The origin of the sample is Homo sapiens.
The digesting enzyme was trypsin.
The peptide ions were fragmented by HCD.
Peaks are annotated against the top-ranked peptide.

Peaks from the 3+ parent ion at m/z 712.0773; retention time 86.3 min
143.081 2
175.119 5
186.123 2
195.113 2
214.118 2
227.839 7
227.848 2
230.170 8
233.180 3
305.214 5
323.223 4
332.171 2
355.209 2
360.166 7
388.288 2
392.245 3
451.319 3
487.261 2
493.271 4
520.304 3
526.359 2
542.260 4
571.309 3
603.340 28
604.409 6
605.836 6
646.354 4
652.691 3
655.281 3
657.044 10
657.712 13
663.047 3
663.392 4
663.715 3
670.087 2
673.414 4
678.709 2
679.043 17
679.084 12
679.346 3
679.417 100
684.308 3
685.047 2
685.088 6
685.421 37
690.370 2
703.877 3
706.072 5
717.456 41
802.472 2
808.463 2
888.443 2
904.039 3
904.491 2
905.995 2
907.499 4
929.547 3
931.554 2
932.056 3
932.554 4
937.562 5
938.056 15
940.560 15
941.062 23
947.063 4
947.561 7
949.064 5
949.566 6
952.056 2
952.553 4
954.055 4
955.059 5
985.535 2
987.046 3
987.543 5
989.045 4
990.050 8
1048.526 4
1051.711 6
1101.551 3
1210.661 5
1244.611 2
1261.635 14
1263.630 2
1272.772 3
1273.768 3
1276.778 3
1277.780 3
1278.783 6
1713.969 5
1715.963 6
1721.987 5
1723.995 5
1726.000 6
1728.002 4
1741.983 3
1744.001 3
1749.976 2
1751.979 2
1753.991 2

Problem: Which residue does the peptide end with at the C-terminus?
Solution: K (lysine).

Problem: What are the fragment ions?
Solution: {"tag ion": 305.214, "b1": 392.245, "y1": 451.319, "b6-H3PO4++": 493.271, "b2": 520.304, "y4++": 526.359, "b6++": 542.260, "b3-H3PO4": 603.340, "y5++": 604.409, "precursor-H3PO4+++": 679.417, "precursor-H2O+++": 706.072, "y7++": 717.456, "b6-H3PO4": 985.535, "y4": 1051.711}

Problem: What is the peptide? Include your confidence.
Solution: [TMTpro]-SQT[Phospho]PERPAK[TMTpro]K[TMTpro] 0.99